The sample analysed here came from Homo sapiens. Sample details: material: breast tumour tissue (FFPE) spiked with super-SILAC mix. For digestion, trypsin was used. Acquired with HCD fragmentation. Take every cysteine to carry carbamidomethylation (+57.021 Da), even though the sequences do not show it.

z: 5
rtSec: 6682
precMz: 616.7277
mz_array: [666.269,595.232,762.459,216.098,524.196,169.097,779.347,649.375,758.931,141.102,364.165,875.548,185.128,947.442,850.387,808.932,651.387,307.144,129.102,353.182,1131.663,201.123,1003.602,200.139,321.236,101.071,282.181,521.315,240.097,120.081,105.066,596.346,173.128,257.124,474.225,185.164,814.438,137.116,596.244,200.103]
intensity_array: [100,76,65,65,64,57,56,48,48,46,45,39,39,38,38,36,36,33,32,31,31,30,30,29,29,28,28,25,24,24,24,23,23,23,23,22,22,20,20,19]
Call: QQLVDKHSTGGVGDKVSLVLAPALAACGCK
Reliability: 90%
Modifications: only the fixed ones
Formula: C131H223N39O42S2
Calculated monoisotopic mass: 3078.5954 Da
Intensity explained: 47%
From protein: Thymidine phosphorylase (TYMP, P19971)
Protein positions: 110-139
Species: Homo sapiens
Residues whose order the peaks leave open: L3-A21, C29-K30
Annotation: [(307.144, "y2"), (364.165, "y3"), (524.196, "y4"), (595.232, "y5"), (666.269, "y6"), (779.347, "y7"), (850.387, "y8"), (947.442, "y9"), (474.225, "y9^2"), (257.124, "b2"), (129.102, "y1-H2O"), (240.097, "b2-NH3"), (353.182, "b3-NH3"), (101.071, "a1"), (216.098, "internal TGG"), (282.181, "internal LAP")]